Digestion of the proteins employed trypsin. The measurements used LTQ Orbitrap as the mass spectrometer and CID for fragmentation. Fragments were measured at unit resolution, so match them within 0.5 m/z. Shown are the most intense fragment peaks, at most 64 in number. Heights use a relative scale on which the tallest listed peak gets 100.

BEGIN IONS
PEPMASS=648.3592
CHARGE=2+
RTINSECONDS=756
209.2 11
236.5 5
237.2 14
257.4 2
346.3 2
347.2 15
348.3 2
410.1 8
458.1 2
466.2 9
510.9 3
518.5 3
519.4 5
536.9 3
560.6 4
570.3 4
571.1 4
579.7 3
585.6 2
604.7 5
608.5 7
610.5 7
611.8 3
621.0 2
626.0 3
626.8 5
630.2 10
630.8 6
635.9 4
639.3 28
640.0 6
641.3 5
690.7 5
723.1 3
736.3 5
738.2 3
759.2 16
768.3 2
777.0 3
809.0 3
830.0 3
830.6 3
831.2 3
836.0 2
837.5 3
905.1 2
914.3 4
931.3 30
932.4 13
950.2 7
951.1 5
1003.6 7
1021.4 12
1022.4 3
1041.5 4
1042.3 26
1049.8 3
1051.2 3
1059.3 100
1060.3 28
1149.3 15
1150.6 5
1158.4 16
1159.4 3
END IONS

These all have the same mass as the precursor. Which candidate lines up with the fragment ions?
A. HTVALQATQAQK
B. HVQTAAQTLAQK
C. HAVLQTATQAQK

HVQTAAQTLAQK, listed as B. How many b and y ions match? 7 for A, 18 for B and 8 for C.

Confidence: 0.99
Explained peaks: 209.2 is a2 | 237.2 is b2 | 347.2 is b3-H2O | 466.2 is b4 or y9²⁺ | 639.3 is p-H2O²⁺ | 736.3 is b7 | 759.2 is y7 | 914.3 is y9-NH3 | 931.3 is y9 | 932.4 is y9 13C | 1021.4 is b10 | 1022.4 is b10 13C | 1041.5 is y10-H2O | 1042.3 is y10-NH3 | 1059.3 is y10 | 1060.3 is y10 13C | 1149.3 is b11 | 1158.4 is y11 | 1159.4 is y11 13C